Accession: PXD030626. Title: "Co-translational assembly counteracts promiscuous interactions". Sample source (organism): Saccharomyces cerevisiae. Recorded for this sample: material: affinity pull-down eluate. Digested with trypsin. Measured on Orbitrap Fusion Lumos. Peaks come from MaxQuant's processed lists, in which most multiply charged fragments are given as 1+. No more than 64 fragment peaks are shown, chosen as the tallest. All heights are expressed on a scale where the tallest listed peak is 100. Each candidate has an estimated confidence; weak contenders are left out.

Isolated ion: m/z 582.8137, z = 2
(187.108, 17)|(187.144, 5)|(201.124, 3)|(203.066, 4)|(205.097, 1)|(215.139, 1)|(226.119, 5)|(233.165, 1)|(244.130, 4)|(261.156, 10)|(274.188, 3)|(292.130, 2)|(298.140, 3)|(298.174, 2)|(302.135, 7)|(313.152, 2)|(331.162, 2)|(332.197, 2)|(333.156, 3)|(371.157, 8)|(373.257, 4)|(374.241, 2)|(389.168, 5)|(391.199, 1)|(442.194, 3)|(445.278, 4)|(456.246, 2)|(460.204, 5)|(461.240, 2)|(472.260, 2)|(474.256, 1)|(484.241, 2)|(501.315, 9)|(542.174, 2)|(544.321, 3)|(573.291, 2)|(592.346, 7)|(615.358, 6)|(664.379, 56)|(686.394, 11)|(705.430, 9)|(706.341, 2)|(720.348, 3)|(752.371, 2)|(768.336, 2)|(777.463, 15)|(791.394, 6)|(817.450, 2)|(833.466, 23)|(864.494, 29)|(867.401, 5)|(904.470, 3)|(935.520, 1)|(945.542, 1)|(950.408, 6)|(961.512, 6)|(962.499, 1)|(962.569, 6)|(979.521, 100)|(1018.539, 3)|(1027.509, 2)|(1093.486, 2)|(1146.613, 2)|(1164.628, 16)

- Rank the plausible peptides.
  SDKELFAINK
Confidence in the match: 90%

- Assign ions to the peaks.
  203.07 b2; 244.13 y2-NH3; 261.16 y2; 313.15 b3-H2O; 331.16 b3; 374.24 y3; 442.19 b4-H2O; 445.28 y4; 460.20 b4; 573.29 b5; 592.35 y5; 705.43 y6; 791.39 b7; 817.45 y7-NH3; 945.54 y8-NH3; 962.57 y8; 1164.63 precursor

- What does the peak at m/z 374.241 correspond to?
  The ion observed at m/z 374.241 is y3. It represents the last 3 residues (INK), charge 1+.

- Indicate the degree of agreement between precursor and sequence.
  The theoretical m/z is 582.8166, which gives an error of -5.0 ppm.

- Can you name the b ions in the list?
  b2, b3, b4, b5 and b7.